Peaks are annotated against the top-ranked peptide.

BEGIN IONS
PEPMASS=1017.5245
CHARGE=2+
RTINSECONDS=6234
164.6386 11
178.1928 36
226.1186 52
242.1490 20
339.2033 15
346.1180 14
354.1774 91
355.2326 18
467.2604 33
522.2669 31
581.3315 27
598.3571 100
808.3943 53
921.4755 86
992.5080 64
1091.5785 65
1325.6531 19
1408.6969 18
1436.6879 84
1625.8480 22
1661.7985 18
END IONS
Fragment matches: 598.36 [y5], 1625.85 [y15], 522.27 [b5], 808.39 [b8 +TNA], 921.48 [b9 +I], 992.51 [b10 +A], 1091.58 [b11 +V], 1436.69 [b14 +C[+57.0215]GQ], 1661.80 [b16 +PQ], 355.23 [y3-H2O], 581.33 [y5-NH3], 1408.70 [a14], 226.12 [int(QP)], 242.15 [int(QL)], 346.12 [int(C[+57.0215]GQ)], 354.18 [int(QPQ)], 467.26 [int(PQQL)]
Candidates:
1. GVDHLTNAIAVC[+57.0215]GQPQQLL: high, 90%
PTMs: carbamidomethylation on C12 | Chemical formula: C87H144N26O28S | Mass error: -1.0 ppm | Share of listed intensity explained: 91% | Source protein: Mitochondrial import receptor subunit TOM20 homolog (TOMM20, Q15388) | Species: Homo sapiens | Termini: one end was not made by the enzyme | Order not fixed by the main ion series: G1-H4, T6-A8, C12-Q14, P15-Q16, Q17-L19

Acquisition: The sample derives from Homo sapiens. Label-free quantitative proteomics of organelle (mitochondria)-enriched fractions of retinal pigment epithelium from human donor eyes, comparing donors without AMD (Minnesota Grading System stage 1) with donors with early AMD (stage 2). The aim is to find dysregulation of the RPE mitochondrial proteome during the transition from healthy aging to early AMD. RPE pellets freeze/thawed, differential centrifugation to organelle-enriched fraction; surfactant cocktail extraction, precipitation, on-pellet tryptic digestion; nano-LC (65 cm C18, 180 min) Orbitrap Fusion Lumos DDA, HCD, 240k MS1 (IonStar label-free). Conditions of this sample: material: retinal pigment epithelium, organelle-enriched fraction; clinical group: early AMD (Minnesota Grading System stage 2). Cleavage enzyme: trypsin. MS instrument: Orbitrap Fusion Lumos.